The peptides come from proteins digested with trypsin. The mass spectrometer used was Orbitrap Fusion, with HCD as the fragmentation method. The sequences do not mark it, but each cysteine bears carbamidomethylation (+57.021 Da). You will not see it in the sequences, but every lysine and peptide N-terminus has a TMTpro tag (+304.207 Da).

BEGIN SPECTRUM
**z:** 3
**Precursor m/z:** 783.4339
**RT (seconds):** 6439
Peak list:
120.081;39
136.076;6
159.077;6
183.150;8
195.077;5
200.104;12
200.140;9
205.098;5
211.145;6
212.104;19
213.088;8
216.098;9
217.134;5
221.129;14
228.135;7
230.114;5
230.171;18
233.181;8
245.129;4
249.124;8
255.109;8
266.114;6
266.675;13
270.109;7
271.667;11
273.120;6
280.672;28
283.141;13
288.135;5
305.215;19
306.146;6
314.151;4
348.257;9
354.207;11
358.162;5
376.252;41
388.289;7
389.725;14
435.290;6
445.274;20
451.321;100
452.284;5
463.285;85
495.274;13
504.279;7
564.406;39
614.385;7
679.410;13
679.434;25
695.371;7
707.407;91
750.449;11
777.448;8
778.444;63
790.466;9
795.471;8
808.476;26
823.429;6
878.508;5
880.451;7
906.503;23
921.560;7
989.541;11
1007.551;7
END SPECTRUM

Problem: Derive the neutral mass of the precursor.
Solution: 2347.280 Da, i.e. (m/z − 1.00728) × 3.

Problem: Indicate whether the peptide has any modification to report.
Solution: The answer is no.

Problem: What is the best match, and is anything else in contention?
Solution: FQDQGPDGVLPLYYK [near certain, 99%]

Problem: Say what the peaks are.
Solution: 120.081 is immonium F | 136.076 is immonium Y | 305.215 is cleaved tag | 451.321 is y1 | 452.284 is b1 | 614.385 is y2 | 695.371 is b3 | 777.448 is y3 | 823.429 is b4 | 880.451 is b5

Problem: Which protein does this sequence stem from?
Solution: Holocarboxylase synthetase (Hlcs, D4AA38), residues 804 to 818.

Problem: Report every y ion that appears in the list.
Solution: y1, y2 and y3.